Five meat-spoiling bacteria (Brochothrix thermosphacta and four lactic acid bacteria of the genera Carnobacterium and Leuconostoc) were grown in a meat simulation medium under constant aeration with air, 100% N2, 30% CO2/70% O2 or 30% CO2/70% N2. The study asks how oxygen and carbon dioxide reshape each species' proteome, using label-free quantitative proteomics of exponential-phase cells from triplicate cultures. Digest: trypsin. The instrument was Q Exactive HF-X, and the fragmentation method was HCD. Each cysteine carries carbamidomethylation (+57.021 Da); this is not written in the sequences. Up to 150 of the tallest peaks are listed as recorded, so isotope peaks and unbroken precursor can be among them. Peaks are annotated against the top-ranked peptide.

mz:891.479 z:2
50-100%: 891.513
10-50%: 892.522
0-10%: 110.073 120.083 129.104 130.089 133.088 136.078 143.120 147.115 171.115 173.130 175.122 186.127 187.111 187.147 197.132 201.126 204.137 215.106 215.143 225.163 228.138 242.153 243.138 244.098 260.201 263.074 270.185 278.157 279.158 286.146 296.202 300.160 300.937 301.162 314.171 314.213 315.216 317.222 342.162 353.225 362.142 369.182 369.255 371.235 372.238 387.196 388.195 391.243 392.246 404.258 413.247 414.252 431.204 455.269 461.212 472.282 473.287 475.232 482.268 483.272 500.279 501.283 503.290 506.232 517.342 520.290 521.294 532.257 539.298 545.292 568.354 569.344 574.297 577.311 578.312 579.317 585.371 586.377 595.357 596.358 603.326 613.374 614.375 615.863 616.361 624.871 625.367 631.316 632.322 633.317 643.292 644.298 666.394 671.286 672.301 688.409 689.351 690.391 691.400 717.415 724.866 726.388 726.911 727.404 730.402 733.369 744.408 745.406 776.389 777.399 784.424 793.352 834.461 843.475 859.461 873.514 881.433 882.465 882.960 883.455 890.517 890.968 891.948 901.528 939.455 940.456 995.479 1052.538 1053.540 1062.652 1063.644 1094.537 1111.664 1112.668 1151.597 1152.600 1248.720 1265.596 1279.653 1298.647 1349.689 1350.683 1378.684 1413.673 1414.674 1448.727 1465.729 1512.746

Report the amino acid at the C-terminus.
The residue is lysine (K).

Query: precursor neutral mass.
1780.943 Da. Working: subtract the proton mass 1.00728 from the m/z, then multiply by 2.

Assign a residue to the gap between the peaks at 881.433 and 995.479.
Here the gap is 114.046, a match for asparagine (N) with its residue mass of 114.043.

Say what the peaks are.
y1 +K 147.12, y2 +G 204.14, y3 +I 317.22, y4 +S 404.26, y5 +L 517.34, y7 +GN 688.41, y9 +NV 901.53, y11 +PI 1111.66, y12 +H 1248.72, y12^2 624.87, y14^2 +GF 726.91, y15^2 +D 784.42, b2 +DV 215.11, b6 671.29, b8 +PI 881.43, b9 +N 995.48, b10 +V 1094.54, b12 +GN 1265.60, b12^2 633.32, b13 +L 1378.68, b14 +S 1465.73, b14^2 733.37, y1-H2O 129.10, y1-NH3 130.09, y2-H2O 186.13, y6-H2O 613.37, y12-H2O^2 615.86, y12-NH3^2 616.36, b14-NH3 1448.73, b14-NH3^2 724.87, a2 187.11, a6 643.29, precursor-H2O^2 882.47, LSI-H2O internal 296.20, LSI internal 314.21, GFH internal 342.16, LSIG internal 371.24, Imm-H 110.07, Imm-F 120.08, y12^2 M+1 625.37, a6 M+1 644.30, precursor-H2O^2 M+1 882.96, precursor-H2O^2 M+2 883.46, y11 M+1 1112.67

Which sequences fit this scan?
DVDGFHPINVGNLSIGK
Estimated confidence: near certain
Looks chimeric with: GLVVDM(+15.99)VIYSGEGADIK/2 at m/z 891.47, with b2 171.12, y2 260.20, b3 270.19, b4 369.26, y5 503.29, b6 631.32, y8 776.39, b8 843.48, y9 939.46, y10 1052.54, y12 1298.65, y13 1413.67, y14 1512.75